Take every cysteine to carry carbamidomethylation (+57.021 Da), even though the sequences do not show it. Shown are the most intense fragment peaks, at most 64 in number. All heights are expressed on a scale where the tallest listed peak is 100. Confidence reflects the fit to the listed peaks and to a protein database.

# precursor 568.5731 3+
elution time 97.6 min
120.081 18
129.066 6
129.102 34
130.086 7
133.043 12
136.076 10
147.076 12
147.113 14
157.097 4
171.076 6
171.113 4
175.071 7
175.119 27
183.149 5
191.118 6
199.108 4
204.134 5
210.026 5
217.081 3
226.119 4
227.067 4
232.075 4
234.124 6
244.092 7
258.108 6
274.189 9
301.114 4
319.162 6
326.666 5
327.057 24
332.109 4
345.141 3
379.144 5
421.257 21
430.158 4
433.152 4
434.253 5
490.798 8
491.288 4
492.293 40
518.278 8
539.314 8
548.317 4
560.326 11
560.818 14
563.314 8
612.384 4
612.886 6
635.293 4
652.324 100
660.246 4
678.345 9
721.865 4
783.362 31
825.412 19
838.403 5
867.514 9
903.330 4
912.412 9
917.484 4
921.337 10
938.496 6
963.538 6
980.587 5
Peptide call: SSTSEDANEMCAFVR (confidence 99%)
Modifications: only the fixed ones
Molecular formula: C67H106N20O28S2
Calculated mass: 1702.6927 Da
Error: +2.8 ppm
Intensity explained: 54%
Neutral mass: 1702.697 Da
Stretches of unproven order: T3-N8
Annotation:
175.119  y1
274.189  y2
421.257  y3
492.293  y4
652.324  y5
326.666  y5^2+
783.362  y6
912.412  y7
175.071  b2
921.337  b9
635.293  y5-NH3
258.108  b3-H2O
345.141  b4-H2O
660.246  b7-H2O
903.330  b9-H2O
147.076  a2
217.081  int. SE
232.075  int. CA
244.092  int. NE
301.114  int. DAN
332.109  int. SED
379.144  int. CAF
430.158  int. EDAN
120.081  imm F
133.043  imm C(cam)

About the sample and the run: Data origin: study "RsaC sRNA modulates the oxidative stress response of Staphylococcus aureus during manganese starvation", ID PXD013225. Sample species: Staphylococcus aureus. Sample conditions: material: cytoplasmic proteins; method: label-free nanoLC-MS/MS. Digested with trypsin.